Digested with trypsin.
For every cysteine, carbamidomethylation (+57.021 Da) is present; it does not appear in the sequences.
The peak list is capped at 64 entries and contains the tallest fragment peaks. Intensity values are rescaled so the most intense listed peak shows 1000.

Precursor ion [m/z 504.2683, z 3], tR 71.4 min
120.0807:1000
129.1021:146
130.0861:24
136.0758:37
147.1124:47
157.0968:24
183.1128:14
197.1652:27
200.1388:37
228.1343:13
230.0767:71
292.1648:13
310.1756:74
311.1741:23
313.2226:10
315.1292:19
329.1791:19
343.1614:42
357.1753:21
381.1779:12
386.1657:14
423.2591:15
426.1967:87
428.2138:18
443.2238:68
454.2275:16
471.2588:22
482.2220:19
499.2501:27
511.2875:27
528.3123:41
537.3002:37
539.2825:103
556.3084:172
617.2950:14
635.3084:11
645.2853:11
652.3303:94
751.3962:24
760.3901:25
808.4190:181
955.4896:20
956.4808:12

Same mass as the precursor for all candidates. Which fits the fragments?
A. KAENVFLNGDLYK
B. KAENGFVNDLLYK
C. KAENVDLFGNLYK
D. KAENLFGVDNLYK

Option: D; peptide: KAENLFGVDNLYK.

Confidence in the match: 0.99
Matched peaks:
* 120.08 = Imm-F
* 808.42 = y7
* 556.31 = b5
* 129.10 = y1-H2O
* 539.28 = b5-NH3
* 652.33 = y5
* 426.20 = b4-NH3
* 310.18 = y2
* 230.08 = int(DN)
* 443.22 = b4
* 147.11 = y1
* 343.16 = int(DNL)
* 528.31 = a5
* 136.08 = Imm-Y
* 537.30 = y4
* 200.14 = b2
* 760.39 = b7
* 157.10 = int(GV)
* 751.40 = y6
* 130.09 = y1-NH3
* 311.17 = b3-H2O
* 357.18 = int(ENL)
* 955.49 = y8
* 315.13 = int(AEN)
* 329.18 = b3
* 428.21 = int(AENL)
* 423.26 = y3
* 386.17 = int(GVDN)
* 183.11 = b2-NH3
* 292.16 = y2-H2O
* 228.13 = int(NL)
* 956.48 = b9-H2O
* 635.31 = y5-NH3